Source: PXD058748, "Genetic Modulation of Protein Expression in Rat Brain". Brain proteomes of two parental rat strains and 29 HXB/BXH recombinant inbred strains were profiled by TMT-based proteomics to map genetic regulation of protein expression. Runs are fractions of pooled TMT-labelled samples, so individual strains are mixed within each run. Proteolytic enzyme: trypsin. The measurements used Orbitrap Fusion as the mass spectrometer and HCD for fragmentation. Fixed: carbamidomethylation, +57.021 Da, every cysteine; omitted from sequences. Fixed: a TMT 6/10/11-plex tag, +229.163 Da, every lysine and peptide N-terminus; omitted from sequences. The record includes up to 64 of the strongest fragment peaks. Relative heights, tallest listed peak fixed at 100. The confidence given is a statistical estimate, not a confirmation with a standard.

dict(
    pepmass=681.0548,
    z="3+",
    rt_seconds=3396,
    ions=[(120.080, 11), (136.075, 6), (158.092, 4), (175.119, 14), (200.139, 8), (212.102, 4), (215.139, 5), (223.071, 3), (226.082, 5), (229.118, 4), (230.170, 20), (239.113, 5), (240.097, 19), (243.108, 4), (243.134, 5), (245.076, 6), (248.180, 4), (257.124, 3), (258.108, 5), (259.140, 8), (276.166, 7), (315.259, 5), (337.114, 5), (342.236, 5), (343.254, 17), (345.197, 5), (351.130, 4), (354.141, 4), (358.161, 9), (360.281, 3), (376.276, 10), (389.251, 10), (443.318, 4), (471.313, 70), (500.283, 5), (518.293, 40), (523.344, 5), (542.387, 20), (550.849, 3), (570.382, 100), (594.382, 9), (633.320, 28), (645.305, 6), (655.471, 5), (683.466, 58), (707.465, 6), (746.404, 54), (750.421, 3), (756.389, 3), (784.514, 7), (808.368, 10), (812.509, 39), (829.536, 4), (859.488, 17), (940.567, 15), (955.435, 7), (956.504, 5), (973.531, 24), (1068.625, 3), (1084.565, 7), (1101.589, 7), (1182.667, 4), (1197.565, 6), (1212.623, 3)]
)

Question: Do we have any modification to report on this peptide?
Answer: The answer is no.

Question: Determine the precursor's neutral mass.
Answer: 2040.143 Da, the result of (m/z minus 1.00728) times 3.

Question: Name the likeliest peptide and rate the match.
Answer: LQVIEQQNIIDELTR (near certain, 99%)

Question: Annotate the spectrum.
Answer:
* 158.092 = y1-NH3
* 175.119 = y1
* 215.139 = LT internal
* 229.118 = ID internal
* 230.170 = cleaved tag
* 240.097 = EQ-H2O internal
* 243.108 = QN internal
* 243.134 = IE internal
* 245.076 = DE internal
* 257.124 = QQ internal
* 258.108 = EQ internal
* 259.140 = y2-NH3
* 276.166 = y2
* 315.259 = a1
* 343.254 = b1
* 358.161 = IDE internal
* 389.251 = y3
* 443.318 = a2
* 471.313 = b2
* 500.283 = y4-H2O
* 518.293 = y4
* 542.387 = a3
* 570.382 = b3
* 633.320 = y5
* 655.471 = a4
* 683.466 = b4
* 746.404 = y6
* 784.514 = a5
* 812.509 = b5
* 859.488 = y7
* 940.567 = b6
* 956.504 = y8-NH3
* 973.531 = y8
* 1068.625 = b7
* 1084.565 = y9-NH3
* 1101.589 = y9
* 1182.667 = b8
* 1212.623 = y10-NH3

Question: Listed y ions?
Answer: y1, y2, y3, y4, y5, y6, y7, y8 and y9.

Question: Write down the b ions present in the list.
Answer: b1, b2, b3, b4, b5, b6, b7 and b8.